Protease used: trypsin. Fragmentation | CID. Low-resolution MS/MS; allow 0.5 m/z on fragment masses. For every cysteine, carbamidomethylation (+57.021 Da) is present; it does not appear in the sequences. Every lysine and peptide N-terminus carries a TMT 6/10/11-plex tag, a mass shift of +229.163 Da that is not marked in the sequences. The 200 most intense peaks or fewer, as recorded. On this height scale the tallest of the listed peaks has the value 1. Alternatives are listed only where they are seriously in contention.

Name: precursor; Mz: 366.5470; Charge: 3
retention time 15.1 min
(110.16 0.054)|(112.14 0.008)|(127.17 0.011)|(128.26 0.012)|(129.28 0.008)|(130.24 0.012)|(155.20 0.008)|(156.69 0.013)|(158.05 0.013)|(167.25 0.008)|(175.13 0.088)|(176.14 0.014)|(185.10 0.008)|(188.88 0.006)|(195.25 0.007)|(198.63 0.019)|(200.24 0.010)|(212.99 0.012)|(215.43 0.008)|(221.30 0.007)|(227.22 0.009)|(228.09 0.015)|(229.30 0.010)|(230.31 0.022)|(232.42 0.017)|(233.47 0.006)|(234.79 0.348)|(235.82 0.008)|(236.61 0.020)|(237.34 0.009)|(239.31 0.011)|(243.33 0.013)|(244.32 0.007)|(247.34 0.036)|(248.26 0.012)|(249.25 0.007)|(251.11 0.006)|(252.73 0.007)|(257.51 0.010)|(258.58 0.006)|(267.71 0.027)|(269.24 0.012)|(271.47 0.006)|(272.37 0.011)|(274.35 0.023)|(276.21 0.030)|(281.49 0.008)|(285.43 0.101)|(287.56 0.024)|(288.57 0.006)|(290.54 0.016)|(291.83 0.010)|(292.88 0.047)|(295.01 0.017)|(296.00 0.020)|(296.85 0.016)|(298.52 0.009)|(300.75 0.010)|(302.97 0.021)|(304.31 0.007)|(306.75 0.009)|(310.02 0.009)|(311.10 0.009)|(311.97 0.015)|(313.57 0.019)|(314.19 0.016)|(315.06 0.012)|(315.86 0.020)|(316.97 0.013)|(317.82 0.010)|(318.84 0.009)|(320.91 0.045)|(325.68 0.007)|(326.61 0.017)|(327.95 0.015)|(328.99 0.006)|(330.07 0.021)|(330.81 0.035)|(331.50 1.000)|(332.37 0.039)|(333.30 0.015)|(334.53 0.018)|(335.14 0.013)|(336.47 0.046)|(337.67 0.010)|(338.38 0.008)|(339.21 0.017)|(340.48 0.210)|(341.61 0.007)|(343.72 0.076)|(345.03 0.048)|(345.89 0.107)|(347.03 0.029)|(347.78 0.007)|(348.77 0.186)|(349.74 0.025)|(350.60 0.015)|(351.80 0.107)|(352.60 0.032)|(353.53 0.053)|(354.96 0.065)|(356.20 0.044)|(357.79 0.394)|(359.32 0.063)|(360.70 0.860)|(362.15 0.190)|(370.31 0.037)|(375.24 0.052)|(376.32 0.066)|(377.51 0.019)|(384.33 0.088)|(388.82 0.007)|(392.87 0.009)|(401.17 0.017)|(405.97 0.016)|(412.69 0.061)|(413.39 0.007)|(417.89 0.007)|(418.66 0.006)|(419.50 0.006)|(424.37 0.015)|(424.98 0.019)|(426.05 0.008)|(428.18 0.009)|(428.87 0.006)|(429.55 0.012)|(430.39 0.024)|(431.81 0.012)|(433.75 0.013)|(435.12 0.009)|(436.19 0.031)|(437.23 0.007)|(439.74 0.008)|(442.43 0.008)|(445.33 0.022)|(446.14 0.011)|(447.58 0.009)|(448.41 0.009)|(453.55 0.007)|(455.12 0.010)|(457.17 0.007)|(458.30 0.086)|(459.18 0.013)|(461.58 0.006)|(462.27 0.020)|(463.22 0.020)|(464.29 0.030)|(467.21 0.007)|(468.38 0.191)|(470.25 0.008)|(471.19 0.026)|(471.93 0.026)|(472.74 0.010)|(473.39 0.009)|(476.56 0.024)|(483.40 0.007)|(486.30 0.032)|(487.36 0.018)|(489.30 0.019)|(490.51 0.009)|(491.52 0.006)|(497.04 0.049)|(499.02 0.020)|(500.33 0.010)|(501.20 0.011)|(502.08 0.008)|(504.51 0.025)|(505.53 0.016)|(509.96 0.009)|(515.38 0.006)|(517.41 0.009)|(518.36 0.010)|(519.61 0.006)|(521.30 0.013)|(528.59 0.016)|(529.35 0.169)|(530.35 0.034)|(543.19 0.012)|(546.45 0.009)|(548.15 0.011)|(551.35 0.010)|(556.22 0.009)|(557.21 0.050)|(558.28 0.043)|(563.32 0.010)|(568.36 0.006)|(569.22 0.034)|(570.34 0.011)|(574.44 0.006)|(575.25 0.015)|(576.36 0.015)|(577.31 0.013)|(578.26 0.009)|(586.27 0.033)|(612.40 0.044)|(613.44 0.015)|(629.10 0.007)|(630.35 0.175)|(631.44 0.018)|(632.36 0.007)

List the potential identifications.
EVATHGVR (0.99)

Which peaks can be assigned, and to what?
360.70 = prec-H2O+++; 234.79 = y4++; 468.38 = y4+; 630.35 = b4+; 529.35 = b3+; 285.43 = y5++; 384.33 = b5++; 175.13 = y1+; 458.30 = b2+; 359.32 = b1+; 110.16 = immonium H; 530.35 = b3+ isotope; 631.44 = b4+ isotope; 459.18 = b2+ isotope